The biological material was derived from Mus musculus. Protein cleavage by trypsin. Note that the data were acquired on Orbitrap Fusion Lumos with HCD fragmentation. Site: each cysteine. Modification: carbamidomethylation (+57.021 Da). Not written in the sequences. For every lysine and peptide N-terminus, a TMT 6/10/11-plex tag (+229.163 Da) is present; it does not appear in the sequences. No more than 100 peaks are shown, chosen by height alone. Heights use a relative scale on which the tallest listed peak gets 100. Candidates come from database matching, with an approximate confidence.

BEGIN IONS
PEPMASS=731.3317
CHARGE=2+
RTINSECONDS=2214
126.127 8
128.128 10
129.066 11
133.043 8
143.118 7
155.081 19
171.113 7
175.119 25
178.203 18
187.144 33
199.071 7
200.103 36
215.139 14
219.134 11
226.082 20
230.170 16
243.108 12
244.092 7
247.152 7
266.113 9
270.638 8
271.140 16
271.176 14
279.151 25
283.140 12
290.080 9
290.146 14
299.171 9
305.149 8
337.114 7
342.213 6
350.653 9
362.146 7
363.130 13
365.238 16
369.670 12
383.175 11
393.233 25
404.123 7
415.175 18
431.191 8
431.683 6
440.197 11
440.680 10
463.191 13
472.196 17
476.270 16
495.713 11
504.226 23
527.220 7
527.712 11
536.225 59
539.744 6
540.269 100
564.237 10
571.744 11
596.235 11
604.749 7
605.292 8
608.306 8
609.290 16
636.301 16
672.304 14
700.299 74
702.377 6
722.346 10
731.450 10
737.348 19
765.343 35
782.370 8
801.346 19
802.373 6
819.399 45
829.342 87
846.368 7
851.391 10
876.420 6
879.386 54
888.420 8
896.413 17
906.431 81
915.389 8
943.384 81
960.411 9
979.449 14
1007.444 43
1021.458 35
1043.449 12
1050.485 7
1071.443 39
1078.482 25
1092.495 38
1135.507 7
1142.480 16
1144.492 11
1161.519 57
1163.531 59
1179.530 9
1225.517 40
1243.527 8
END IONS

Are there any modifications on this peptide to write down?
Yes, it carries oxidation on M2.

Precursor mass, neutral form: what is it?
Using (m/z − 1.00728) × 2, the mass is 1460.649 Da.

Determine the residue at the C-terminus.
Serine (S)

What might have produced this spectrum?
  YM(+15.99)CENQATIS (confidence 99%)

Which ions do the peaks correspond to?
126.13: tag reporter, 128.13: tag reporter, 133.04: immonium C(cam), 219.13: y2, 230.17: cleaved tag, 365.24: a1, 393.23: b1, 404.12: int(CEN), 476.27: b2-CH4SO, 540.27: b2, 636.30: b3-CH4SO, 672.30: a3, 700.30: b3, 765.34: b4-CH4SO, 801.35: a4, 829.34: b4, 879.39: b5-CH4SO, 915.39: a5, 943.38: b5, 1007.44: b6-CH4SO, 1043.45: a6, 1071.44: b6, 1078.48: b7-CH4SO, 1142.48: b7, 1179.53: b8-CH4SO, 1225.52: b8-H2O, 1243.53: b8

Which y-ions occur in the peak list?
y2.